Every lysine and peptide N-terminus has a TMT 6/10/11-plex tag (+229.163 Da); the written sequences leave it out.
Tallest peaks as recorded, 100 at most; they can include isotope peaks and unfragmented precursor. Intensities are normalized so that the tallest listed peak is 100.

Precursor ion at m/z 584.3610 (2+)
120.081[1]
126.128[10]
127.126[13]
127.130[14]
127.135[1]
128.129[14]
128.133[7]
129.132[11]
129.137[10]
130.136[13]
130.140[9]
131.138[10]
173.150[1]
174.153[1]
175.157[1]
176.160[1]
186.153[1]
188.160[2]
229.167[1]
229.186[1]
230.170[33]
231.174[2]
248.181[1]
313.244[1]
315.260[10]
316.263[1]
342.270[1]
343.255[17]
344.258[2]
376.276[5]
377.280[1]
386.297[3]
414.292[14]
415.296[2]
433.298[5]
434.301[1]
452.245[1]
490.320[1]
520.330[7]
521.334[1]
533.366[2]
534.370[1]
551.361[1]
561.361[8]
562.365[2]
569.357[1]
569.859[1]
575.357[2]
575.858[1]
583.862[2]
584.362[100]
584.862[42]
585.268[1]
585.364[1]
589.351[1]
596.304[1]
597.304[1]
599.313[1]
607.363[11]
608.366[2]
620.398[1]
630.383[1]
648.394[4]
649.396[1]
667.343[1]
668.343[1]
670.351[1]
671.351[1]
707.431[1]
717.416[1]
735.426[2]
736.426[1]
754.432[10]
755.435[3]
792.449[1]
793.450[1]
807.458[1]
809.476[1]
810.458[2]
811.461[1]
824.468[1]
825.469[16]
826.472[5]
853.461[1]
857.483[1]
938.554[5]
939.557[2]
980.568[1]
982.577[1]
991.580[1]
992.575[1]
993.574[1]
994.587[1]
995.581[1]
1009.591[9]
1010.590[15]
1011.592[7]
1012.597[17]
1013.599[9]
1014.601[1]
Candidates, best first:
* LAFSSGK (prob. 0.99)
PTMs: only the fixed ones
Theoretical neutral mass: 1166.7065 Da
Neutral mass: 1166.707 Da
Peak labels: Imm-F (120.081), reporter ion (126.128), reporter ion (127.126), reporter ion (127.130), reporter ion (127.135), reporter ion (128.129), reporter ion (128.133), reporter ion (129.132), reporter ion (129.137), reporter ion (130.136), reporter ion (130.140), reporter ion (131.138), cleaved tag (230.170), cleaved tag M+1 (231.174), a1 (315.260), a1 M+1 (316.263), b1 (343.255), b1 M+1 (344.258), y1 (376.276), y1 M+1 (377.280), a2 (386.297), b2 (414.292), b2 M+1 (415.296), y2 (433.298), y2 M+1 (434.301), y3 (520.330), y3 M+1 (521.334), a3 (533.366), a3 M+1 (534.370), b3 (561.361), b3 M+1 (562.365), precursor-H2O^2 (575.357), precursor-H2O^2 M+1 (575.858), precursor^2 (584.362), precursor^2 M+1 (584.862), precursor^2 M+2 (585.364), y4-H2O (589.351), y4 (607.363), y4 M+1 (608.366), a4 (620.398), b4-H2O (630.383), b4 (648.394), b4 M+1 (649.396), a5 (707.431), b5-H2O (717.416), b5 (735.426), b5 M+1 (736.426), y5 (754.432), y5 M+1 (755.435), b6 (792.449), b6 M+1 (793.450), y6-H2O (807.458), y6 (825.469), y6 M+1 (826.472)

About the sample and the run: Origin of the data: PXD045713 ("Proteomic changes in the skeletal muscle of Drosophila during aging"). Source organism: Drosophila melanogaster. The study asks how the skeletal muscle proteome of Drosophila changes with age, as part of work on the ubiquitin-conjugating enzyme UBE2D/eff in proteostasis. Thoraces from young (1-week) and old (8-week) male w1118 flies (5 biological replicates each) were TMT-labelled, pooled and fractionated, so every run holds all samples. The proteins were cleaved with trypsin. Run on Orbitrap Fusion, fragmented with HCD.